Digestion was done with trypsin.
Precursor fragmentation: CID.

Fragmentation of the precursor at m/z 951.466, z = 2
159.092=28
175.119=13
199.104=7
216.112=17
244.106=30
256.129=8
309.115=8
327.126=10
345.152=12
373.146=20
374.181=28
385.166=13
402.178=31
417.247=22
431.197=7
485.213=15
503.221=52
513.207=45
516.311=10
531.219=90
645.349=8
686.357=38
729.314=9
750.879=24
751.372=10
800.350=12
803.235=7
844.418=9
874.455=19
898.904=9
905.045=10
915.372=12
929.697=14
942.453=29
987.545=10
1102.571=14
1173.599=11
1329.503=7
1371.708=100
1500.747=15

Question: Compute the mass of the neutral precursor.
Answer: Take the m/z, subtract 1.00728, multiply what remains by 2, and you get 1900.917 Da.

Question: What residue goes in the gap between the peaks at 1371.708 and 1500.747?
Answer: The step is 129.039; glutamate (E) has residue mass 129.043 and matches it.

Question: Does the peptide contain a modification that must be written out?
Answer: No modification to report.

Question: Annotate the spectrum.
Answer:
ion	m/z
y1 +R	175.119
y3 +LE	417.247
y4 +V	516.311
y5 +E	645.349
y7 +TQ	874.455
y8 +I	987.545
y9 +D	1102.571
y10 +A	1173.599
y12 +PT	1371.708
y12++	686.357
y13 +E	1500.747
y13++	750.879
b4	402.178
b5 +E	531.219
b7 +PT	729.314
b8 +A	800.350
b9 +D	915.372
b5-H2O	513.207
a4	374.181
a5	503.221
p-H2O++	942.453
int. GW-CO	216.112
int. GW	244.106
int. TGW	345.152
int. GWE	373.146
immonium W	159.092

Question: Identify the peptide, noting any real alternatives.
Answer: GTGWEPTADITQEVLER
How sure: confident, 99%
Close rivals: none found

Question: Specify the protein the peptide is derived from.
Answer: (2Fe-2S)-binding protein (fdx, I3R5R2), residues 27 to 43.